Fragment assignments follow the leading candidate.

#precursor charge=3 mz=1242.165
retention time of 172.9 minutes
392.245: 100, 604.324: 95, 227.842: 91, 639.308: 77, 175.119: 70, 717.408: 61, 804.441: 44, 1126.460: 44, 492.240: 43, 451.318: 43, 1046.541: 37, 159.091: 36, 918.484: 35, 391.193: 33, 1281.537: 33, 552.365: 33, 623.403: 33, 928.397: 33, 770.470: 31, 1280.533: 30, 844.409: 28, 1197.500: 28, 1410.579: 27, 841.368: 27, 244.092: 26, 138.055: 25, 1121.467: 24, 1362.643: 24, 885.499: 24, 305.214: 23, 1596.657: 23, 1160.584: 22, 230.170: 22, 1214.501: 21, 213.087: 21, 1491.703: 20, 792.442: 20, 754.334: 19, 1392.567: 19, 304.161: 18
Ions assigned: 175.119 [y1] | 304.161 [y2] | 391.193 [y3] | 492.240 [y4] | 639.308 [y5] | 754.334 [y6] | 841.368 [y7] | 928.397 [y8] | 392.245 [b1] | 604.324 [b3] | 717.408 [b4] | 804.441 [b5] | 918.484 [b6] | 1046.541 [b7] | 1160.584 [b8] | 1362.643 [b10] | 1126.460 [y10-H3PO4] | 1197.500 [y11-H3PO4] | 213.087 [PD internal] | 244.092 [DQ internal] | 159.091 [W immonium] | 305.214 [cleaved tag]
Putative peptide: (tmtpro)-SPDLSNQNSDQANEEWET(ph)AS(ph)ESSDFTSER
Est. probability: 80%
Not ruled out: (tmtpro)-SPDLSNQNS(ph)DQANEEWETAS(ph)ESSDFTSER (10%); (tmtpro)-SPDLSNQNSDQANEEWET(ph)ASES(ph)SDFTSER (5%)
Positional isomers that this scan does not fully resolve.
Protein match: Protein PRRC2A (PRRC2A, P48634); Position in protein: 1306-1334; Taxon: Homo sapiens

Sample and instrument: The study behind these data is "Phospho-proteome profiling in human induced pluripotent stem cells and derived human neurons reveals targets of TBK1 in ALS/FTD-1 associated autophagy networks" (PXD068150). Biological source: Homo sapiens. Sample details: method: TMTpro 18-plex, Orbitrap HCD MS2. Protein digestion was performed with trypsin. Fragmentation mode: HCD.